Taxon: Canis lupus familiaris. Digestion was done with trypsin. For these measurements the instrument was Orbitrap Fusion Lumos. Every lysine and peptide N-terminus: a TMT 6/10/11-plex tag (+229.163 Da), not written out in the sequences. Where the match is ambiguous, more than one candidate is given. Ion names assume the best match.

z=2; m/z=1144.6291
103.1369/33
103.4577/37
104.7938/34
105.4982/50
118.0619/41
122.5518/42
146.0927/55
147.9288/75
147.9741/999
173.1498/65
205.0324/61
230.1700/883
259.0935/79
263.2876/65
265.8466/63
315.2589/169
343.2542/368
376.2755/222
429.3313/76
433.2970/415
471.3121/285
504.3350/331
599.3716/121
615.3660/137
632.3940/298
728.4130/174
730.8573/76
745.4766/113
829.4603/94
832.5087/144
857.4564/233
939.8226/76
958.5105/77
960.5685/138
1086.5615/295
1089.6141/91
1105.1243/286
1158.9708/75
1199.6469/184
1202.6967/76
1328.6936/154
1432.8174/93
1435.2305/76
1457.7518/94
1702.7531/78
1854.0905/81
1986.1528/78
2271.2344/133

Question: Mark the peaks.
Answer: [(376.2755, "y1 +K"), (433.2970, "y2 +G"), (504.3350, "y3 +A"), (632.3940, "y4 +Q"), (745.4766, "y5 +I"), (832.5087, "y6 +S"), (960.5685, "y7 +Q"), (1089.6141, "y8 +E"), (1202.6967, "y9 +L"), (343.2542, "b1 +L"), (471.3121, "b2 +Q"), (599.3716, "b3 +Q"), (728.4130, "b4 +E"), (857.4564, "b5 +E"), (958.5105, "b6 +T"), (1086.5615, "b7 +Q"), (1199.6469, "b8 +L"), (1328.6936, "b9 +E"), (615.3660, "y4-17"), (315.2589, "a1"), (829.4603, "a5"), (259.0935, "internal EE"), (230.1700, "tag ion")]

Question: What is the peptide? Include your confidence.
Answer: LQQEETQLEQSIQAGK [0.99]

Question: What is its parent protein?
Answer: Epidermal growth factor receptor substrate 15-like 1 (EPS15L1, A0A8C0NY80), residues 508 to 523.

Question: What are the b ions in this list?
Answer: b1, b2, b3, b4, b5, b6, b7, b8 and b9.

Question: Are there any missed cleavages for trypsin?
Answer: None were missed.